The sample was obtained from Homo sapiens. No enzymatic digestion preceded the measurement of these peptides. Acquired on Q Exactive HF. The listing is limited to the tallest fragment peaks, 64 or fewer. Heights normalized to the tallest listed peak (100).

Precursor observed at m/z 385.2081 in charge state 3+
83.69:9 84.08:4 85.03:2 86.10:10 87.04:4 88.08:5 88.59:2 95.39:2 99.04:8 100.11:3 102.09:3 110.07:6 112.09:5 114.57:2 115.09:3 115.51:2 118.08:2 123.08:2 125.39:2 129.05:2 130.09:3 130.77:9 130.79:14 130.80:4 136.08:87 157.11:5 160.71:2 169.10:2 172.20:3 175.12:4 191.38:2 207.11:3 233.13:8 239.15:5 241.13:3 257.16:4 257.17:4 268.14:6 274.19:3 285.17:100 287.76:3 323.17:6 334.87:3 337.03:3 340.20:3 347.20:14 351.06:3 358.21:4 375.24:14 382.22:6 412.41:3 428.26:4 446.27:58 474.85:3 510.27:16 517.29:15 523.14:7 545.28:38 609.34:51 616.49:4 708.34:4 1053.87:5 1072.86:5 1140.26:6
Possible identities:
- RQPYYATRV (99%)
Modified residues: none; Molecular formula: C52H80N16O14; Mass error: -1.3 ppm; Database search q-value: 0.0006; Protein's organism: Homo sapiens; Measured neutral mass: 1152.602 Da
Explained peaks:
y2	274.19
y3	375.24
y4	446.27
y5	609.34
b2	285.17
b3	382.22
b4	545.28
b5	708.34
y2-NH3	257.16
y3-NH3	358.21
y4-H2O	428.26
b2-NH3	268.14
a2	257.17
a4	517.29
imm. R-NH3	112.09
imm. Y	136.08